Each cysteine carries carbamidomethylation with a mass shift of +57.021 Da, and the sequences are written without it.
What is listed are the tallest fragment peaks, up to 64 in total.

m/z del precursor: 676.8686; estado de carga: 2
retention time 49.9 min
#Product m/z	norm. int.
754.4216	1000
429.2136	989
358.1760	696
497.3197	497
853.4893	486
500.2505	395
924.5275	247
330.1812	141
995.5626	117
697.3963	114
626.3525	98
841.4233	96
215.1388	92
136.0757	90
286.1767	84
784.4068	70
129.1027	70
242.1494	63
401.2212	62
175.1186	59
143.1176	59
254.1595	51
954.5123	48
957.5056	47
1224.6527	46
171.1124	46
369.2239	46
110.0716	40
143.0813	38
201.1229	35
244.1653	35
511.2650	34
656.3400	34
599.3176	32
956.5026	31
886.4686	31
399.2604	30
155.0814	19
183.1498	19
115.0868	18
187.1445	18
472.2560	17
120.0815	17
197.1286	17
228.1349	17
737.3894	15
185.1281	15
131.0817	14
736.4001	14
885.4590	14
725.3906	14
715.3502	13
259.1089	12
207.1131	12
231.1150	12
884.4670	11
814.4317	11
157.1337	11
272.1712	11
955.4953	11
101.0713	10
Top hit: (-17.03)-QFVAAVGAEPRPK (0.99)
Formula: C62H97N17O17
Intensity explained: 82%
Cleavages seen: 8 of 12
Measured neutral mass: 1351.723 Da
Peak annotations:
immonium Q: 101.0713
internal AA-CO: 115.0868
immonium F: 120.0815
y1-H2O+: 129.1027
internal AA: 143.0813
internal VA-CO: 143.1176
internal VA: 171.1124
internal AVG: 228.1349
a2+: 231.1150
internal VAA: 242.1494
y2+: 244.1653
internal PR: 254.1595
b2+: 259.1089
a3+: 330.1812
b3+: 358.1760
a4+: 401.2212
b4+: 429.2136
a5+: 472.2560
y4+: 497.3197
b5+: 500.2505
b6+: 599.3176
b7+: 656.3400
y6+: 697.3963
y7-NH3+: 737.3894
y7+: 754.4216
y8+: 853.4893
y9+: 924.5275
y10+: 995.5626

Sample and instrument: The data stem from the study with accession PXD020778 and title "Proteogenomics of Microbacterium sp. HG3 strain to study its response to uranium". Sample origin: Microbacterium sp. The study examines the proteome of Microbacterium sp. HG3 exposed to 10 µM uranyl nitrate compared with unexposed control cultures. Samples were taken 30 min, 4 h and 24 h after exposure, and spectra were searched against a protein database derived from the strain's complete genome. Recorded for this sample: strain: HG3. The protease used was trypsin. Instrument | Q Exactive HF.